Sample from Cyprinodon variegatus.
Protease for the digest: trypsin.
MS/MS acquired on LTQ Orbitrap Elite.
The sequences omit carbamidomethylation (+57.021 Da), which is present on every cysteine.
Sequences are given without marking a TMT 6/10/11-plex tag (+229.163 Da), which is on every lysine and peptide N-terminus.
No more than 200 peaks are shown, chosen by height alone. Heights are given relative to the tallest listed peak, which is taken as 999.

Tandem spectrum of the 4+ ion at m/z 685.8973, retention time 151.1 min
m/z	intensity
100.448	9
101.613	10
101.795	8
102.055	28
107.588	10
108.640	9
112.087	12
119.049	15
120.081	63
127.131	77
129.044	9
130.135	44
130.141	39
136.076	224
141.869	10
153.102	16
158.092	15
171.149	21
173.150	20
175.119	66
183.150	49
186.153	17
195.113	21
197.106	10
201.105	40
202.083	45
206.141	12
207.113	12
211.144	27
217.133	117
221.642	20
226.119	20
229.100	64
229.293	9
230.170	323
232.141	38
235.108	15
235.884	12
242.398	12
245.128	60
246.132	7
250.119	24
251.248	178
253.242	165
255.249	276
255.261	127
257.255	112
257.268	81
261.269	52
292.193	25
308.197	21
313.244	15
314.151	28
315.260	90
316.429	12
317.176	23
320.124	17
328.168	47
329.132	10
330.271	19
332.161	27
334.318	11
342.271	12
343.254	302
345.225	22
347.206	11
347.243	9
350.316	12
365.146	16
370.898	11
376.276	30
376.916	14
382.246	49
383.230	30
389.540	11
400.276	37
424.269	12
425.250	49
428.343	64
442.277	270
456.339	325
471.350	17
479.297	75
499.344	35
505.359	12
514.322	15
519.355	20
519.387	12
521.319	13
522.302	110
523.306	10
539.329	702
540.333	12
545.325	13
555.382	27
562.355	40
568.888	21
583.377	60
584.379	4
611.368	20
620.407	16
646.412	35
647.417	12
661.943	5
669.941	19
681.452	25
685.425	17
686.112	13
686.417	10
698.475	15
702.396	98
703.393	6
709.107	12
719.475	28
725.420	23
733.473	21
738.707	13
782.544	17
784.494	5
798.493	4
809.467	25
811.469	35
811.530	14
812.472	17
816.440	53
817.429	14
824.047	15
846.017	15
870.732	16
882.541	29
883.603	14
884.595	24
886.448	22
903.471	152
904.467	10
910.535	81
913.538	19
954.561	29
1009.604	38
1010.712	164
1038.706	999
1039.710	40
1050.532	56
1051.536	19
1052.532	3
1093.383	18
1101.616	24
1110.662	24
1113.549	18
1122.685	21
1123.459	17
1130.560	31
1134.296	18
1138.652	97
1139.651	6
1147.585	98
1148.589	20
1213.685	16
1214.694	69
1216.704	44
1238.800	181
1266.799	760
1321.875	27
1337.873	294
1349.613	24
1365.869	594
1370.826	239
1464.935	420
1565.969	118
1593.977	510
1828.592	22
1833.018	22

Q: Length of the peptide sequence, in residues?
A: The peptide has 20 residues.

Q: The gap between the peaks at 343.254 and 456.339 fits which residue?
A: Gap: 113.085 | Match: leucine or isoleucine (L/I) | Residue mass: 113.084

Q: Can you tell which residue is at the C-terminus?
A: R = arginine.

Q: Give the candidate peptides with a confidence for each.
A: {"LIPQKPMVVEPFSNYPPLGR": 0.99}

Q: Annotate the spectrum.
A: 102.06 imm. E; 112.09 imm. R-17; 120.08 imm. F; 127.13 reporter ion; 130.14 reporter ion; 130.14 reporter ion; 136.08 imm. Y; 158.09 y1-17; 175.12 y1; 183.15 IP-28 internal; 195.11 PP internal; 201.11 PM-28 internal; 202.08 SN internal; 207.11 FS-28 internal; 211.14 IP internal; 217.13 PF-28 internal; 221.64 y4^2; 226.12 PQ internal; 229.10 PM internal; 230.17 tag ion; 232.14 y2; 235.11 FS internal; 245.13 PF internal; 246.13 PF internal 13C; 308.20 PPL internal; 314.15 PFS-18 internal; 315.26 a1; 328.17 PMV internal; 332.16 PFS internal; 343.25 b1; 345.23 y3; 365.15 SNY internal; 424.27 y4-18; 425.25 y4-17; 428.34 a2; 442.28 y4; 456.34 b2; 522.30 y5-17; 523.31 y5-17 13C; 539.33 y5; 540.33 y5 13C; 583.38 PQK internal; 584.38 PQK internal 13C; 681.45 b4; 685.43 KPMV internal; 702.40 y6; 703.39 y6 13C; 811.47 PQKPM internal; 812.47 PQKPM internal 13C; 816.44 y7; 846.02 b11^2; 886.45 y8-17; 903.47 y8; 904.47 y8 13C; 910.54 PQKPMV internal; 954.56 b13-17^2; 1010.71 a5; 1038.71 b5; 1039.71 b5 13C; 1050.53 y9; 1051.54 y9 13C; 1052.53 y9 13C2; 1101.62 b15^2; 1130.56 y10-17; 1147.59 y10; 1148.59 y10 13C; 1238.80 a7; 1266.80 b7; 1337.87 a8; 1365.87 b8; 1464.94 b9; 1593.98 b10

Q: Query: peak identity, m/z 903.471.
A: m/z 903.471, ion y8, the last 8 residues (SNYPPLGR), charge 1+.

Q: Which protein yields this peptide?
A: Elongation factor 1-alpha (A0A3Q2DBM8), residues 404 to 423; the same sequence is also encoded elsewhere (other genes: 1).

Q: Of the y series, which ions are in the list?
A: y1, y2, y3, y4, y5, y6, y7, y8, y9 and y10.